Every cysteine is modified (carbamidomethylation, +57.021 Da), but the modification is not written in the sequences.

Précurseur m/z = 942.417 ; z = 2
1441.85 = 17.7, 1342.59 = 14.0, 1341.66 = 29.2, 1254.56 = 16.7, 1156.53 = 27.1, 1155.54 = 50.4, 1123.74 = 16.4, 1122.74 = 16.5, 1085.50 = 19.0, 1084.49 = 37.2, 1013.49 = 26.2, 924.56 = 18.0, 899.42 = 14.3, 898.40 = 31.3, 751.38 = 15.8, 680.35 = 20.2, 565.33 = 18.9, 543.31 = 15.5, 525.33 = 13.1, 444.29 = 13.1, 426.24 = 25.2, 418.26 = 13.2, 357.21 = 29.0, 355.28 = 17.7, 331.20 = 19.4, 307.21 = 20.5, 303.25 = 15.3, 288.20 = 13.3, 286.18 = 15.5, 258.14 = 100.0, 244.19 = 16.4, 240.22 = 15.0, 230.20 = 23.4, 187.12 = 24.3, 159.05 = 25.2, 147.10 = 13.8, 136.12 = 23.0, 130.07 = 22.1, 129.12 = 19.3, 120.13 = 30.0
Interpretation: AWVWSVAADFADEECK
Posterior probability: 0.99
Modified residues: only the fixed ones
Intensity explained: 72%
Bonds covered: 13 of 15
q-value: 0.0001
Stretches of unproven order: A1-W2
Interpreted peaks: 120.13 (imm. F) | 129.12 (y1-H2O+) | 130.07 (y1-NH3+) | 147.10 (y1+) | 159.05 (imm. W) | 230.20 (a2+) | 240.22 (b2-H2O+) | 258.14 (b2+) | 307.21 (y2+) | 357.21 (b3+) | 418.26 (y3-H2O+) | 525.33 (b4-H2O+) | 543.31 (b4+) | 565.33 (y4+) | 680.35 (y5+) | 751.38 (y6+) | 898.40 (y7+) | 899.42 (y7+ 13C) | 1013.49 (y8+) | 1084.49 (y9+) | 1085.50 (y9+ 13C) | 1155.54 (y10+) | 1156.53 (y10+ 13C) | 1254.56 (y11+) | 1341.66 (y12+) | 1342.59 (y12+ 13C)

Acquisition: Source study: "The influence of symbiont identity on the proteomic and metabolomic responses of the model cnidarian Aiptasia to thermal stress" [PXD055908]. Organism: Exaiptasia diaphana. Sample details: material: host tissue fraction (symbionts removed). Digest: trypsin. Spectra were recorded on Orbitrap Fusion Lumos using HCD fragmentation. Expect fragment mass errors of up to 0.5 m/z.